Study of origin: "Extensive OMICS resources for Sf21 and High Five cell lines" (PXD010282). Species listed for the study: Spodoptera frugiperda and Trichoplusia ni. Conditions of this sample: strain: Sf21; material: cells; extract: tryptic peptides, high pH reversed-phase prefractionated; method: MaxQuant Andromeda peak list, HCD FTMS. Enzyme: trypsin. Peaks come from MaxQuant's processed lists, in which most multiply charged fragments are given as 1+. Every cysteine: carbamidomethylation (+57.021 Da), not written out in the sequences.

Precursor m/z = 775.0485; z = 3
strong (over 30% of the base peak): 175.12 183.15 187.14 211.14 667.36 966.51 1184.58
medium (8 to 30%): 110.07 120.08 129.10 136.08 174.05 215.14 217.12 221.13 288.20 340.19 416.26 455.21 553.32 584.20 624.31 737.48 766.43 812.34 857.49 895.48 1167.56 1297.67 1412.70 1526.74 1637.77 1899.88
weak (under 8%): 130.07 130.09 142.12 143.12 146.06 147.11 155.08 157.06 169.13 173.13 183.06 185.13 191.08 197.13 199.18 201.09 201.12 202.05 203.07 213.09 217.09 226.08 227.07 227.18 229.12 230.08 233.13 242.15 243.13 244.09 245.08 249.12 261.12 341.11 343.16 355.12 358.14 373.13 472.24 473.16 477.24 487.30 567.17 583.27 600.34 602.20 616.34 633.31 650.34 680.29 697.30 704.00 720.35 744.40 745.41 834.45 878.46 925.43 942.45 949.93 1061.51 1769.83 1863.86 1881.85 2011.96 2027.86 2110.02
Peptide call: TIPIEDQNDIW[+31.9898]AEVNHQLR
Estimated probability: 90%
Modified residues: dioxidation on W11; Chemical formula: C100H155N29O35; Calculated mass: 2322.1240 Da; Explained intensity: 67%; Cleavages seen: 16 of 18; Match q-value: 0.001; Order not shown by the fragments: T1-I2, D6-Q7
Peak identities: H immonium 110.07, y1 175.12, int(IP-CO) 183.15, a2 187.14, b2-H2O 197.13, int(AE) 201.09, int(DI-CO) 201.12, int(IP) 211.14, b2 215.14, int(ED-H2O) 227.07, int(DI) 229.12, int(ND) 230.08, int(QL) 242.15, int(IE) 243.13, int(DQ) 244.09, int(ED) 245.08, y2 288.20, int(PIE) 340.19, int(NDI) 343.16, int(EDQ-H2O) 355.12, int(EDQ) 373.13, y3 416.26, int(PIED) 455.21, int(DQND) 473.16, y4 553.32, int(PIEDQ) 583.27, y5-NH3 650.34, y5 667.36, y6 766.43, y7 895.48, y15++ 949.93, y8 966.51, y9-NH3 1167.56, y9 1184.58, y10 1297.67, y11 1412.70, y12 1526.74, y13-NH3 1637.77, y14 1769.83, y15-NH3 1881.85, y16 2011.96